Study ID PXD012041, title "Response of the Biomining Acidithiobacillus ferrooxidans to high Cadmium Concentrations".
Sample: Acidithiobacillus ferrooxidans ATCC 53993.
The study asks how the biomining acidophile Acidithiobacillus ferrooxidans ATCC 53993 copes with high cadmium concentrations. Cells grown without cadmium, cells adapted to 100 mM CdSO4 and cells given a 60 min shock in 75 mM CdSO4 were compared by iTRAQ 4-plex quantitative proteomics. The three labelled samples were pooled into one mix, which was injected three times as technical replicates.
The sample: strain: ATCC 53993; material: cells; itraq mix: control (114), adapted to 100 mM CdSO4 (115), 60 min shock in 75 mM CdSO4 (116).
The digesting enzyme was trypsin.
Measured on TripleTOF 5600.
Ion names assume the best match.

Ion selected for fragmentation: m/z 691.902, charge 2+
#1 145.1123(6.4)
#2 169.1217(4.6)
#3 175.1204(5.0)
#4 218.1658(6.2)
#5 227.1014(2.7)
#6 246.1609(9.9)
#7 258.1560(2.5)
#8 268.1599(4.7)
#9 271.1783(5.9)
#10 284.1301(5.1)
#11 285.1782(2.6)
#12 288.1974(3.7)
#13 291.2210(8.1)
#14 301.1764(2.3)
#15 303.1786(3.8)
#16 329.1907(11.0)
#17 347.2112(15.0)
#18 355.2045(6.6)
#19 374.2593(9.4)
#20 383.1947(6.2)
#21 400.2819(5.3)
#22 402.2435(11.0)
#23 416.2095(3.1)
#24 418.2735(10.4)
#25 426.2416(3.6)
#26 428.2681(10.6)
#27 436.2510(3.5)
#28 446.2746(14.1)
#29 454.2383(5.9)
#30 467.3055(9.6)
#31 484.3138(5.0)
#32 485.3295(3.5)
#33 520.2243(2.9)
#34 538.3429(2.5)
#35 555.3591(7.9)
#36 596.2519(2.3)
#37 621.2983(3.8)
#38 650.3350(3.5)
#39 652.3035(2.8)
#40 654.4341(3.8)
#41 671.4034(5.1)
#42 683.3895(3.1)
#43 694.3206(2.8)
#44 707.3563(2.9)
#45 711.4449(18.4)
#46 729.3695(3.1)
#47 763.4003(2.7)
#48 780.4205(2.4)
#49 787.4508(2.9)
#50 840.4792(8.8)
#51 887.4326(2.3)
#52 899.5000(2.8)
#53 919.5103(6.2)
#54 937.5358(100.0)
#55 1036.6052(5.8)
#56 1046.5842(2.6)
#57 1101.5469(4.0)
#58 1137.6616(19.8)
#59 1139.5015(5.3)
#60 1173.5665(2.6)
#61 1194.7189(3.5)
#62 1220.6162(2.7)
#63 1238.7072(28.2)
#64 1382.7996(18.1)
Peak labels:
- 175.12: y1
- 218.17: a1
- 227.10: PE internal
- 246.16: b1
- 271.18: y2-NH3
- 288.20: y2
- 329.19: b2-H2O
- 347.21: b2
- 383.19: VPEG internal
- 418.27: a3
- 428.27: b3-H2O
- 446.27: b3
- 467.31: y4-NH3
- 538.34: y5-NH3
- 555.36: y5
- 654.43: y6
- 683.39: precursor-NH3²⁺
- 711.44: y7
- 840.48: y8
- 899.50: b8
- 937.54: y9
- 1036.61: y10
- 1137.66: y11
What it could be:
* [+144.1021]-TTVPEGVAPVIR, 0.99
Calculated mass: 1381.8051 Da
Intensity explained: 57%
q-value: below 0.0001
Protein: Glutamate--tRNA ligase 1 (gltX1, B5EMF9)
Residues: 129-140
Taxon: Acidithiobacillus ferrooxidans
Precursor neutral mass: 1381.789 Da
Order not shown by the fragments: P9-V10